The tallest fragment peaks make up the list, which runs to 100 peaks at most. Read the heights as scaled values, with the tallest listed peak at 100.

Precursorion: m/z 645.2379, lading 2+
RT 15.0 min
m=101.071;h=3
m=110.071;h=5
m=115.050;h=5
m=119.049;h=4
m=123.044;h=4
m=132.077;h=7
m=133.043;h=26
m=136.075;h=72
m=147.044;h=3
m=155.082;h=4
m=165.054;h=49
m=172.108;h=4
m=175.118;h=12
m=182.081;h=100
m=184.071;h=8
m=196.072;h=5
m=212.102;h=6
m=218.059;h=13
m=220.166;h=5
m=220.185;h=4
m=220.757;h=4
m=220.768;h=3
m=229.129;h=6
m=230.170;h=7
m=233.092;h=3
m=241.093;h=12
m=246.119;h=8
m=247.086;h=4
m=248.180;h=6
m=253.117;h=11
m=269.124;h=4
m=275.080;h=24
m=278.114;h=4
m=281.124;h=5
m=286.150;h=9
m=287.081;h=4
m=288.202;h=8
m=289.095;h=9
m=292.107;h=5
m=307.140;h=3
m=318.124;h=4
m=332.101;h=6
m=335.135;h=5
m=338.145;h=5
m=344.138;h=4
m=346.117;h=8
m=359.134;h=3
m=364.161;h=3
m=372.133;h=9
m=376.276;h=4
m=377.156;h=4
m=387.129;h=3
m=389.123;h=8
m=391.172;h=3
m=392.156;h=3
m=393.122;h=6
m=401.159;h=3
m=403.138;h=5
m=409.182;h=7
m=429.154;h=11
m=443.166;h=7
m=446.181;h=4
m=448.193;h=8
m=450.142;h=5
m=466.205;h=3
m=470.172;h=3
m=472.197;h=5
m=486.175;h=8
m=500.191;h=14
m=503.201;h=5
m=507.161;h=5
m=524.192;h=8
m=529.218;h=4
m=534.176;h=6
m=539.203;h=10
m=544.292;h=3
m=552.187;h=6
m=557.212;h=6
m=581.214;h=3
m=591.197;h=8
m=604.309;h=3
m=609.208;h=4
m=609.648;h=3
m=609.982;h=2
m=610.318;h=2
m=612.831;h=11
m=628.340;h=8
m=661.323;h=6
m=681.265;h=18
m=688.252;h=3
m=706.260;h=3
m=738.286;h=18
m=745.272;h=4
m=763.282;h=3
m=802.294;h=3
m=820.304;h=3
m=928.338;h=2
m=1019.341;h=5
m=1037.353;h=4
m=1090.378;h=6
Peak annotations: b2 (115.050); immonium C(cam) (133.043); immonium Y (136.075); int GP (155.082); y1 (182.081); int GPG (212.102); int GC[+57.0215] (218.059); a3 (247.086); y2 (253.117); int GPGG (269.124); b3 (275.080); int GGY (278.114); int C[+57.0215]GA (289.095); b4 (332.101); int GGYG (335.135); int GC[+57.0215]GA (346.117); int PGGC[+57.0215] (372.133); b5 (389.123); int PGGC[+57.0215]G (429.154); y4 (470.172); int PGGC[+57.0215]GA (500.191); a6 (524.192); b6-H2O (534.176); b6 (552.187); a7 (581.214); b7-H2O (591.197); b7 (609.208); y7 (681.265); b8-H2O (688.252); b8 (706.260); y8 (738.286); b9-H2O (745.272); b9 (763.282); b10-H2O (802.294); b10 (820.304); b12-H2O (1019.341); b12 (1037.353); b13-H2O (1090.378)
Ranked matches:
- GGC[+57.0215]GGYGPGGC[+57.0215]GAY - 99%
PTMs: carbamidomethylation on C3 and carbamidomethylation on C11
Molecular formula: C52H72N16O19S2
Calculated mass: 1288.4601 Da
Share of listed intensity explained: 55%
Backbone bonds with an ion: 11 of 13
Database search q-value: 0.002
Order not shown by the fragments: C11-G12

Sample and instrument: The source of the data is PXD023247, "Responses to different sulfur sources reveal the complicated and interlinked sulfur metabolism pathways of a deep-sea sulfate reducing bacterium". Derived from Oceanidesulfovibrio marinus. Conditions of this sample: run type: fraction series; strain: CS1; material: cells. The digestion used trypsin. Acquired on Q Exactive Plus with HCD.